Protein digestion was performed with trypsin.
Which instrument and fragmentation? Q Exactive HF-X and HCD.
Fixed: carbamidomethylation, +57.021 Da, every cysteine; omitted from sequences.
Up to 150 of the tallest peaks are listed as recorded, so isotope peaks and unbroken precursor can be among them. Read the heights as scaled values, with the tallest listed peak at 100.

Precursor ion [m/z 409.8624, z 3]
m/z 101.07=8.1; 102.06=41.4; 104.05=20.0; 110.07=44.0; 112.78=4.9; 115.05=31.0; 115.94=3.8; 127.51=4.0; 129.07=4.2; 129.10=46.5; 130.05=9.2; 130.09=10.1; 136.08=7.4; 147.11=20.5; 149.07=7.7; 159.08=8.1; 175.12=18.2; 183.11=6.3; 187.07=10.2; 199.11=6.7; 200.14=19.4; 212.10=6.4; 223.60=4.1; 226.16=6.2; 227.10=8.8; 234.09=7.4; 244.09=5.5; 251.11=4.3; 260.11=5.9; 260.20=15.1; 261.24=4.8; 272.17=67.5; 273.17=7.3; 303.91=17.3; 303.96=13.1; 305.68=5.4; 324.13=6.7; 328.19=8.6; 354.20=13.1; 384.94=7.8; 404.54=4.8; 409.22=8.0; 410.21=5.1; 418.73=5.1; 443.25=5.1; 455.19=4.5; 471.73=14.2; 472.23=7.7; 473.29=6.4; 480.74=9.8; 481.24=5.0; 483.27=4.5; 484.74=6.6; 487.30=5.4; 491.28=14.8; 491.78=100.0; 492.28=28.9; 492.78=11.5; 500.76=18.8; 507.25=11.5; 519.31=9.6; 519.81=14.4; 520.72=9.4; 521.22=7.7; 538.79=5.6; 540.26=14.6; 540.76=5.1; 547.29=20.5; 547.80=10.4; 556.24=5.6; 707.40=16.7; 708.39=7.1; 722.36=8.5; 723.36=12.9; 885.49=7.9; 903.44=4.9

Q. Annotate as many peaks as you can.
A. 175.12 (y1) | 473.29 (y4) | 305.68 (y5^2) | 707.40 (y6) | 354.20 (y6^2) | 484.74 (y8^2) | 260.11 (b2) | 540.26 (y9-NH3^2) | 101.07 (imm Q) | 104.05 (imm M) | 110.07 (imm H) | 540.76 (y9-NH3^2+i)

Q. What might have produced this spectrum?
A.
#1 MQCTPHQGLR, 0.98

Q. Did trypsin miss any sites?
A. It has none.

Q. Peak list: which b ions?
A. b2.

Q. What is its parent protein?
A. RNA-binding protein 33 (Rbm33, Q9CXK9), residues 724 to 733.